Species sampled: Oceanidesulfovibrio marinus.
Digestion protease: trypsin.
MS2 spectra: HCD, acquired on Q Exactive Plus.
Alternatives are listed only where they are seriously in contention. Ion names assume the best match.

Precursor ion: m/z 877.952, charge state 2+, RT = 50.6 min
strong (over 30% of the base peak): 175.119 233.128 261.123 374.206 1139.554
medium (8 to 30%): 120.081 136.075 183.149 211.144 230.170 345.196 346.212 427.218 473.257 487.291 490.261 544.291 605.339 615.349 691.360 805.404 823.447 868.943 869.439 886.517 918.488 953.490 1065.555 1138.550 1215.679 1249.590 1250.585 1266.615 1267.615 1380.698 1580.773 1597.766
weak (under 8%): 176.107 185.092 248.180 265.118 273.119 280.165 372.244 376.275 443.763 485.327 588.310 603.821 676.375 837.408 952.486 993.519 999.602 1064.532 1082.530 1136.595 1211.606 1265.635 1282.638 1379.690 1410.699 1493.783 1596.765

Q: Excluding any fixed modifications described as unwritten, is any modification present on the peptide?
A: Yes (a TMT 6/10/11-plex tag on the N-terminus).

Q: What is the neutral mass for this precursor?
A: Neutral mass: 1753.889 Da; formula: (m/z − 1.00728) × 2.

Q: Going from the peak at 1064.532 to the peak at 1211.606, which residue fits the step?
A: Difference 147.074, in line with phenylalanine (F) (residue mass 147.068).

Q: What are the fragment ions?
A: Imm-F 120.08, y1 175.12, cleaved tag 230.17, y2-17 273.12, b1 345.20, b2 473.26, y4 490.26, b3 544.29, b4 691.36, b5 805.40, y7 837.41, prec-18(2+) 868.94, prec-17(2+) 869.44, b6 918.49, y9 1064.53, b7 1065.56, b8 1136.60, y10 1211.61, b9 1265.64, y11 1282.64, y12 1410.70, b12 1580.77

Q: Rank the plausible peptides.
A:
1) (+229.16)-DQAFNIFAESLDR [99%]